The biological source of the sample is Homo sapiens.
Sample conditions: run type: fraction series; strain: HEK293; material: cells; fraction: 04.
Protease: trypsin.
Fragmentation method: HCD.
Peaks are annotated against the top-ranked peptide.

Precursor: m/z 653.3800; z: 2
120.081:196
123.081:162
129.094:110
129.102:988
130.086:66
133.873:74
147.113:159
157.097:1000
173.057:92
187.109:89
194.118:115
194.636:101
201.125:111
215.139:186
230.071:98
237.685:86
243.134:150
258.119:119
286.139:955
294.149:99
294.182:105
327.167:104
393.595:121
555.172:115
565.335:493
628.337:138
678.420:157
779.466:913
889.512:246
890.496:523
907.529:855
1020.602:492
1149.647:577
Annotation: 147.11 [y1 +K] | 294.18 [y2 +F] | 565.34 [y5 +TGL] | 678.42 [y6 +L] | 779.47 [y7 +T] | 907.53 [y8 +Q] | 1020.60 [y9 +I] | 1149.65 [y10 +E] | 157.10 [b1 +[Carbamyl]-I] | 286.14 [b2 +E] | 628.34 [b5 +IQT] | 130.09 [y1-NH3] | 889.51 [y8-H2O] | 890.50 [y8-NH3] | 129.10 [a1] | 215.14 [int(TL)] | 243.13 [int(EI)] | 120.08 [imm. F]
Possible identities:
1) [Carbamyl]-IEIQTLTGLFK, probability 0.90
Modifications: carbamylation on the N-terminus; Elemental formula: C60H100N14O18; Precursor mass error: +8.8 ppm; Explained intensity: 84%; From protein: Caspase-6 (CASP6, P55212); Neutral mass: 1304.745 Da